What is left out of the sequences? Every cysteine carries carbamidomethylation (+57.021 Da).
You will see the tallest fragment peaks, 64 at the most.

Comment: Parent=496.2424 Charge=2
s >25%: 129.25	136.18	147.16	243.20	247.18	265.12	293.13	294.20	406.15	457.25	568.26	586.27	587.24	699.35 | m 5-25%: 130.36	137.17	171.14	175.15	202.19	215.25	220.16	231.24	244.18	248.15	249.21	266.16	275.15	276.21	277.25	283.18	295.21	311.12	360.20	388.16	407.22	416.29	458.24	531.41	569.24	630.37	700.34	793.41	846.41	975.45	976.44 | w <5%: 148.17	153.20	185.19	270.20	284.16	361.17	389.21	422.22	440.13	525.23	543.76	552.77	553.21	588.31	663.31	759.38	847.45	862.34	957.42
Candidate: EYIEYFK (0.99)
Modified residues: none; Theoretical neutral mass: 990.4698 Da; Matched intensity: 56%; Bond coverage: 6 of 6
Fragment matches:
m/z 136.18: imm(Y)
m/z 147.16: y1
m/z 265.12: a2
m/z 275.15: b2-H2O
m/z 276.21: y2-H2O
m/z 293.13: b2
m/z 294.20: y2
m/z 388.16: b3-H2O
m/z 406.15: b3
m/z 407.22: b3+i
m/z 440.13: y3-NH3
m/z 457.25: y3
m/z 458.24: y3+i
m/z 586.27: y4
m/z 587.24: y4+i
m/z 699.35: y5
m/z 700.34: y5+i
m/z 862.34: y6

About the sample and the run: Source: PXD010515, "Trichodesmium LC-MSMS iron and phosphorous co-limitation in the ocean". The specimen is from Trichodesmium erythraeum IMS101. Sample details: strain: IMS101. The peptides result from digestion with trypsin. Spectra from Orbitrap Fusion. Fragments were measured at unit resolution, so match them within 0.5 m/z.